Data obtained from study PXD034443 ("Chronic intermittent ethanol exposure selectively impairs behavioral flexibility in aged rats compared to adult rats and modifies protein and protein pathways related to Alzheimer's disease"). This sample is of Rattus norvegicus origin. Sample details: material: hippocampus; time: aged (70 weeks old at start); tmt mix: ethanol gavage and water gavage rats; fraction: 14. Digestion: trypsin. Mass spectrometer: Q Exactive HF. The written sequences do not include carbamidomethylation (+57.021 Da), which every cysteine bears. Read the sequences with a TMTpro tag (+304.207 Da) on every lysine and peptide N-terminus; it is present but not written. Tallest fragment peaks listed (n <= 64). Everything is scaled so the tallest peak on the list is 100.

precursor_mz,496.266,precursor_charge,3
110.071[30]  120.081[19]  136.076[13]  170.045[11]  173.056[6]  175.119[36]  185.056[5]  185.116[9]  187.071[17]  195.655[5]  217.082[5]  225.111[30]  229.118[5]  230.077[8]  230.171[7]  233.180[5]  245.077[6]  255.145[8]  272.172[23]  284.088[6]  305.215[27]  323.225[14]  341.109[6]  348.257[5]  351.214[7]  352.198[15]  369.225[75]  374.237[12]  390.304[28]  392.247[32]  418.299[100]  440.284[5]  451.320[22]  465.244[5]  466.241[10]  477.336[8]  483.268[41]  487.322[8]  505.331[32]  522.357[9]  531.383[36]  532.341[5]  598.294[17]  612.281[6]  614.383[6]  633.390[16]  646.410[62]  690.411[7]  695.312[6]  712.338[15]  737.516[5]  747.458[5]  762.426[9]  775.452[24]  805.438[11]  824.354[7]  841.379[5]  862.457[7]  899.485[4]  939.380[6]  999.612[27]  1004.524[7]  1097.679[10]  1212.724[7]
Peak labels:
175.119	y1 +R
272.172	y2 +P
369.225	y3 +P
185.116	y3 2+
483.268	y4 +N
598.294	y5 +D
712.338	y6 +N
841.379	y7 +E
418.299	b1 +I
531.383	b2 +L
646.410	b3 +D
775.452	b4 +E
1004.524	b6 +ND
255.145	y2-NH3
351.214	y3-H2O
352.198	y3-NH3
466.241	y4-NH3
695.312	y6-NH3
824.354	y7-NH3
939.380	y8-NH3
390.304	a1
747.458	a4
217.082	internal DE-CO
229.118	internal LD
230.077	internal ND
245.077	internal DE
305.215	whole tag
Peptide candidates:
* ILDENDNPPR (almost certain)
Modified residues: only the fixed ones; Elemental formula: C57[13C]7H104N16[15N]2O22; Monoisotopic mass: 1485.7748 Da; Matched intensity: 58%; Bond coverage: 9 of 9; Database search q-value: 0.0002; Protein: Protocadherin 17 (Predicted) (Pcdh17, A6HU20); Location: 462-471